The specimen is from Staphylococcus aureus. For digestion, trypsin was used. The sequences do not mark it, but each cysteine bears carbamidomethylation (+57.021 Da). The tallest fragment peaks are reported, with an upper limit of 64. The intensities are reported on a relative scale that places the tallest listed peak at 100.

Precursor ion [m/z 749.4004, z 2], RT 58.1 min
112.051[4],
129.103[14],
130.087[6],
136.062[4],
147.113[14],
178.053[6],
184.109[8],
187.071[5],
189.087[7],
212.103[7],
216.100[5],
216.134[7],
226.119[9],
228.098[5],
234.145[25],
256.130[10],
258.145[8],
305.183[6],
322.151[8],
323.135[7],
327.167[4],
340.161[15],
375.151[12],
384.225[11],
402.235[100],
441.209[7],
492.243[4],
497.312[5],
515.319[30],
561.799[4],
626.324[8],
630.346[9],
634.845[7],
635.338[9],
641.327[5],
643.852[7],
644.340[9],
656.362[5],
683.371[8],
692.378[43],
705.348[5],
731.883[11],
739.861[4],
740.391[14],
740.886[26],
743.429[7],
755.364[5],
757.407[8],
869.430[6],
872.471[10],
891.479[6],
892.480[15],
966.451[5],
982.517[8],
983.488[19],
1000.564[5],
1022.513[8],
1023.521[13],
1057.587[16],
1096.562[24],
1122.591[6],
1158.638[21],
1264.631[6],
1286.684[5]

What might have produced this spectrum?
NPQTGKEIDIPASK
Chance of being right: 99%

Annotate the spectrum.
y4 402.24, y13++ 692.38, y5 515.32, precursor-NH3++ 740.89, y2 234.15, b10 1096.56, y11 1158.64, b9 983.49, y10 1057.59, b3 340.16, y1-H2O 129.10, precursor-H2O++ 740.39, y1 147.11, y4-H2O 384.23, y8 872.47, internal-PAS 256.13, y6 630.35, internal-PQ 226.12, y12-NH3++ 635.34, b6 626.32, a2 184.11, y13-H2O++ 683.37, internal-KE 258.15, b3-H2O 322.15, y7 743.43, b2 212.10, b4 441.21, y2-H2O 216.13, y12-H2O++ 634.85, y12++ 643.85, b3-NH3 323.14, y3 305.18, y1-NH3 130.09, internal-PQTGKE 641.33, b7 755.36, y12 1286.68, b9-NH3 966.45, y5-H2O 497.31, y9 1000.56, internal-PQT 327.17, b9++ 492.24

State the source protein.
DNA-binding protein HU (hup, Q99U17), residues 62 to 75.